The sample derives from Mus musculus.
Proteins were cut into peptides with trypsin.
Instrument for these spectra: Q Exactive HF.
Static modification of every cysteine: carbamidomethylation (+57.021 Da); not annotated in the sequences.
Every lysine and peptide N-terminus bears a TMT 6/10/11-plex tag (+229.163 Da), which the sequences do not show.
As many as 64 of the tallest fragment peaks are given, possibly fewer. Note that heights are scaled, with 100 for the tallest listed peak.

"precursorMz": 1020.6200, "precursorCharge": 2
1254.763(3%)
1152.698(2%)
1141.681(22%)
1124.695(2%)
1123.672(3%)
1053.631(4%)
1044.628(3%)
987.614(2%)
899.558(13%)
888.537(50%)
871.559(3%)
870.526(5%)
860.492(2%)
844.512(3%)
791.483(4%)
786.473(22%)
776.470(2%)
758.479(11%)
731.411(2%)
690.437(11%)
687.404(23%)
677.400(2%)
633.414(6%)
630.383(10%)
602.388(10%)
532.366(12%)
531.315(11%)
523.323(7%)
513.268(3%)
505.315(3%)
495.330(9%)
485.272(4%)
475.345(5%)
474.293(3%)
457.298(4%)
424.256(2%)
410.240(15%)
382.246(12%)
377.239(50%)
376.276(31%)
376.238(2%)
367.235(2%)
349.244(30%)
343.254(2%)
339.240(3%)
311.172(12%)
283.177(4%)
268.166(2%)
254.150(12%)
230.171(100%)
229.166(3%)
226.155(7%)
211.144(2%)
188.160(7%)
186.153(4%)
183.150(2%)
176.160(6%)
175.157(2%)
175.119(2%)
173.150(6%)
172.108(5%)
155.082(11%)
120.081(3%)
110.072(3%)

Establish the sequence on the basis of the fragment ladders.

The precursor at m/z 1020.6200 with charge 2+ has a neutral mass of 2039.225 Da.

The y series is read from the C-terminus and starts from water plus a proton (19.018):
y1 376.276: +357.258 = K(+229.16)
y2 475.345: +99.069 = V
y3 532.366: +57.021 = G
y4 633.414: +101.048 = T
y5 690.437: +57.023 = G
y6 791.483: +101.046 = T
y7 888.537: +97.054 = P
y8 987.614: +99.077 = V
y9 1044.628: +57.014 = G
y10 1141.681: +97.053 = P
y11 1254.763: +113.082 = L/I
Delta mass, final y ion to intact peptide (MH+): 785.47 = a stretch that the mass alone does not identify

b series | from N-terminus | start H+ (1.007):
b1 377.239: +376.232 = F with the terminal +229.16
b2 474.293: +97.054 = P
b3 531.315: +57.022 = G
b4 630.383: +99.068 = V
b5 687.404: +57.021 = G
b6 786.473: +99.069 = V
b7 899.558: +113.085 = L/I
b9 1053.631: +154.073 = possibly G + P (order not shown)
b10 1152.698: +99.067 = V

The matched sequence, FPGVGVLPGVPTGTGVK, has a theoretical mass of 2039.218 Da. These steps cannot tell L from I.

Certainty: 0.99
Annotation:
230.171 → tag ion
377.239 → b(1)+
888.537 → y(7)+
376.276 → y(1)+
349.244 → a(1)+
687.404 → b(5)+
786.473 → b(6)+
1141.681 → y(10)+
410.240 → int(PGVGV)
899.558 → b(7)+
254.150 → int(PGV)
532.366 → y(3)+
311.172 → int(PGVG)
155.082 → int(PG)
531.315 → b(3)+
758.479 → a(6)+
690.437 → y(5)+
602.388 → a(4)+
630.383 → b(4)+
523.323 → int(PGVGVL)
633.414 → y(4)+
870.526 → y(7)-H2O+
475.345 → y(2)+
1053.631 → b(9)+
791.483 → y(6)+
1044.628 → y(9)+
513.268 → int(PTGTGV)
1254.763 → y(11)+
1123.672 → y(10)-H2O+
871.559 → a(7)+
474.293 → b(2)+
120.081 → imm(F)
987.614 → y(8)+
211.144 → int(LP)
367.235 → int(GVLP)
1152.698 → b(10)+
268.166 → int(LPG)
183.150 → int(LP-CO)